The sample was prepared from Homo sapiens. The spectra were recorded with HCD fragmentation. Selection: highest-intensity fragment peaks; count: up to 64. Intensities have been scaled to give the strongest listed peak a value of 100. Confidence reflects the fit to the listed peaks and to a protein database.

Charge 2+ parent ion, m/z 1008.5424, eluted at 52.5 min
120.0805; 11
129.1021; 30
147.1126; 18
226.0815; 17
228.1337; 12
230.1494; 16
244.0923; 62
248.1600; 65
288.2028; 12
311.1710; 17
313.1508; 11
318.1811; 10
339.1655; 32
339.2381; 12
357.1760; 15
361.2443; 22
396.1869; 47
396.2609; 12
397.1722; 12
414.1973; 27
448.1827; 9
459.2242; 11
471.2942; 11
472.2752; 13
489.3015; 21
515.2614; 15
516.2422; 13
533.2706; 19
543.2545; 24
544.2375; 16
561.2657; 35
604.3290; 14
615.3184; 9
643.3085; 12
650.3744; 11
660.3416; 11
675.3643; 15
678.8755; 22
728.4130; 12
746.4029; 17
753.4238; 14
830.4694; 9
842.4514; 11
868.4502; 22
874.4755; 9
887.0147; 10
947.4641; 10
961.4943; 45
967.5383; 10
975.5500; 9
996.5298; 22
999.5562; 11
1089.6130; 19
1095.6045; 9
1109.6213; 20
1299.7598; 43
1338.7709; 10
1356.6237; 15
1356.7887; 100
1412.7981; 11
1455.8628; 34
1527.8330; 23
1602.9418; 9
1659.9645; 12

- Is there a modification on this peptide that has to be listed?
  No, nothing to report.

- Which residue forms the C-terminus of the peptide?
  K, lysine.

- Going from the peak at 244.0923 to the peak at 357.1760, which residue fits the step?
  Gap 113.0837: leucine or isoleucine (L/I), residue mass 113.0841.

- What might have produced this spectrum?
  ENLGFVGPLKSQAADQITK (prob. 0.99)

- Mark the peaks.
  248.16 y2 | 244.09 b2 | 396.19 b4-H2O | 961.49 y9 | 561.27 b5 | 339.17 b3-H2O | 129.10 y1-H2O | 414.20 b4 | 543.25 b5-H2O | 678.88 y13^2+ | 361.24 y3 | 489.30 y4 | 533.27 a5 | 147.11 y1 | 226.08 b2-H2O | 746.40 y7 | 544.24 b5-NH3 | 230.15 y2-H2O | 357.18 b3 | 675.36 y6 | 604.33 y5 | 472.28 y4-NH3 | 728.41 y14^2+ | 339.24 internal PLK | 643.31 b6-NH3 | 396.26 internal GPLK | 228.13 internal NL | 397.17 b4-NH3 | 120.08 immonium F | 471.29 y4-H2O | 318.18 internal LGF

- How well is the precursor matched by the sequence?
  Error +0.7 ppm vs. calculated m/z 1008.5417.